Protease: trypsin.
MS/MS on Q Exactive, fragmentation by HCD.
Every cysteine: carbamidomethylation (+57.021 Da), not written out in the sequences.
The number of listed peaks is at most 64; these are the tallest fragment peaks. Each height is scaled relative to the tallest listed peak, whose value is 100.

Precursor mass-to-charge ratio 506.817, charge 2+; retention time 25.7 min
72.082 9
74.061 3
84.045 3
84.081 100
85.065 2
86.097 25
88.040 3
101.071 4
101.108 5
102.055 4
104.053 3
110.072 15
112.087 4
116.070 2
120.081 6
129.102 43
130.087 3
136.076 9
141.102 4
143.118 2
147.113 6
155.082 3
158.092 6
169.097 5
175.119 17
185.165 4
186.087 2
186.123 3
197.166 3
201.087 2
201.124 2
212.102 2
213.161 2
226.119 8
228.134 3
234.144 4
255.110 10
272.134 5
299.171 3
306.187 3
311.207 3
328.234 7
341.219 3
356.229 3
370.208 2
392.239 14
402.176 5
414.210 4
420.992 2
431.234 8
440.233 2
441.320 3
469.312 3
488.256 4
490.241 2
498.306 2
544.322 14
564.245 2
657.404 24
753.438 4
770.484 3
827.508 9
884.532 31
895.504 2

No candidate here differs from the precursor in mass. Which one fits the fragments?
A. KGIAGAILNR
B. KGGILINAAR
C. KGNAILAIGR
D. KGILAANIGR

KGGILINAAR, option B.

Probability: 99%
What each peak is: y1+ (175.119), y4+ (431.234), y5+ (544.322), y6+ (657.404), y7+ (770.484), y8+ (827.508), y9+ (884.532), b2+ (186.123), b4+ (356.229), b5+ (469.312), y1-NH3+ (158.092), y4-NH3+ (414.210), b2-NH3+ (169.097), b3-NH3+ (226.119), a1+ (101.108), a4+ (328.234), a5+ (441.320), precursor-NH3++ (498.306), int GGI (228.134), int INA (299.171), int LIN (341.219), int INAA (370.208), immonium K-NH3 (84.081), immonium L/I (86.097), immonium R-NH3 (112.087)